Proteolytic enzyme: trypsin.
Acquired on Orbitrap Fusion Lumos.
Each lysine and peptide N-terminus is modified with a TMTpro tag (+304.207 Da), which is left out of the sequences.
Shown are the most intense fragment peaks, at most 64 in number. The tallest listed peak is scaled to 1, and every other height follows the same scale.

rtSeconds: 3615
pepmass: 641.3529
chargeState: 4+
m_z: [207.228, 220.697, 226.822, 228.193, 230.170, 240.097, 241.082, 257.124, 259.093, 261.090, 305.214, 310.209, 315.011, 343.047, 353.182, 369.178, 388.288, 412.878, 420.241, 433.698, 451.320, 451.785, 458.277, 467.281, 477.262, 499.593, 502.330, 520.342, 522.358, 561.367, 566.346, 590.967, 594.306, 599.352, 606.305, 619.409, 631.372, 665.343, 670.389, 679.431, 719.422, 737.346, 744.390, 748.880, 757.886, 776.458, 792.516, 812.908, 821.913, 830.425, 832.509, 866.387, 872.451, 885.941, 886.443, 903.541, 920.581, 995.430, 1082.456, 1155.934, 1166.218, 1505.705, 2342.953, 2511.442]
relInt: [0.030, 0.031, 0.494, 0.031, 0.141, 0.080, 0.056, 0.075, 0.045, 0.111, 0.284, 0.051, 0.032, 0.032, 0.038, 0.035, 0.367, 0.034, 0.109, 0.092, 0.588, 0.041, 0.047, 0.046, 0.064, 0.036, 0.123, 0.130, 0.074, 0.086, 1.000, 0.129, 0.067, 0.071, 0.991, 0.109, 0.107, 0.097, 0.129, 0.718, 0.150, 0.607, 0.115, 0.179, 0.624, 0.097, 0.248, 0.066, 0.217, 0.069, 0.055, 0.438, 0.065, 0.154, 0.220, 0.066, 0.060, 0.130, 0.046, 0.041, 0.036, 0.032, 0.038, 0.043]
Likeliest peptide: DGEMEESKQQLIDK
Posterior probability: 0.99
Formula: C91[13C]21H187N21[15N]6O37S | Theoretical neutral mass: 2561.3829 Da | Error: -0.1 ppm | Explained intensity: 71% | Backbone bonds with an ion: 13 of 13 | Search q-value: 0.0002 | Precursor neutral mass: 2561.382 Da | Stretches of unproven order: none
What each peak is: {"241.082": "int(EE-H2O)", "257.124": "int(QQ)", "259.093": "int(EE)", "261.090": "int(EM)", "305.214": "intact tag", "420.241": "b1", "451.320": "y1", "451.785": "y5-H2O^2+", "477.262": "b2", "502.330": "int(SK-H2O)", "520.342": "int(SK)", "561.367": "int(KQ)", "566.346": "y2", "606.305": "b3", "679.431": "y3", "737.346": "b4", "748.880": "b8-H2O^2+", "757.886": "b8^2+", "776.458": "int(SKQQ)", "792.516": "y4", "812.908": "b9-H2O^2+", "821.913": "b9^2+", "866.387": "b5", "885.941": "b10^2+", "886.443": "b10^2+ M+1", "903.541": "y5-NH3", "920.581": "y5", "995.430": "b6", "1082.456": "b7"}